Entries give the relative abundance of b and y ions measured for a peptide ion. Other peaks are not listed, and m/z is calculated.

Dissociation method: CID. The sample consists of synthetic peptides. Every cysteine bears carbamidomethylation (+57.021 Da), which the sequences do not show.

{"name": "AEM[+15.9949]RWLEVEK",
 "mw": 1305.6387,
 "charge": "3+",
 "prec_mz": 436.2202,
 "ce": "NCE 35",
 "productMz": [147.113,201.087,252.615,252.637,276.155,309.179,345.655,348.122,375.224,402.197,402.219,466.718,480.269,504.223,504.266,516.253,553.787,580.774,617.350,618.308,690.303,803.387,803.430,932.429,1031.498],
 "int": [3,19,2,2,2,2,11,2,11,18,18,5,6,40,40,3,100,5,18,32,3,3,3,1,1],
 "ann": ["y1+","b2+","b4++","y4++","y2+","y5++","b5++","b3+","y3+","b6++","y6++","b7++","y7++","b4+","y4+","b8++","y8++","b9++","y5+","y9++","b5+","b6+","y6+","b7+","b8+"]}

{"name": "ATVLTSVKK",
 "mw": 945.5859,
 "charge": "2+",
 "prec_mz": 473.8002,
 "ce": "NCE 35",
 "productMz": [147.113,173.092,231.158,272.160,275.208,281.682,338.224,374.276,385.245,387.758,438.282,461.308,486.292,562.356,573.324,672.393,675.440,774.508,800.488,875.556],
 "int": [7,16,1,12,6,1,3,5,8,63,38,25,3,96,1,3,100,58,3,1],
 "ann": ["y1+","b2+","y4++","b3+","y2+","y5++","y6++","y3+","b4+","y7++","y8++","y4+","b5+","y5+","b6+","b7+","y6+","y7+","b8+","y8+"]}

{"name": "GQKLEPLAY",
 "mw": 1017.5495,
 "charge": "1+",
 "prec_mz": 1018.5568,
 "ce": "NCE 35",
 "productMz": [314.182,366.202,427.266,463.255,556.309,592.298,653.362,705.382,766.446,833.477,837.483,961.535],
 "int": [1,1,7,17,73,6,3,2,26,18,100,1],
 "ann": ["b3+","y3+","b4+","y4+","b5+","y5+","b6+","y6+","b7+","y7+","b8+","y8+"]}

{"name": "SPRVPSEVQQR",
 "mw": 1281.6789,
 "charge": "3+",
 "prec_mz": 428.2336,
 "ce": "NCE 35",
 "productMz": [152.092,171.100,175.119,185.092,216.122,220.634,265.656,269.161,303.178,312.677,330.177,341.193,373.693,377.198,422.220,426.732,431.236,440.262,471.754,490.762,530.305,537.314,549.804,554.791,598.331,624.346,659.347,746.379,753.389,843.432,852.457,942.500,980.516],
 "int": [1,1,13,2,7,1,27,9,39,14,3,2,1,41,100,1,9,15,1,24,44,1,4,7,4,9,9,3,39,1,4,1,1],
 "ann": ["y2++","b3++","y1+","b2+","y3++","b4++","y4++","b5++","y2+","b6++","y5++","b3+","y6++","b7++","y7++","b8++","y3+","b4+","y8++","b9++","y4+","b5+","y9++","b10++","y10++","b6+","y5+","y6+","b7+","y7+","b8+","y8+","b9+"]}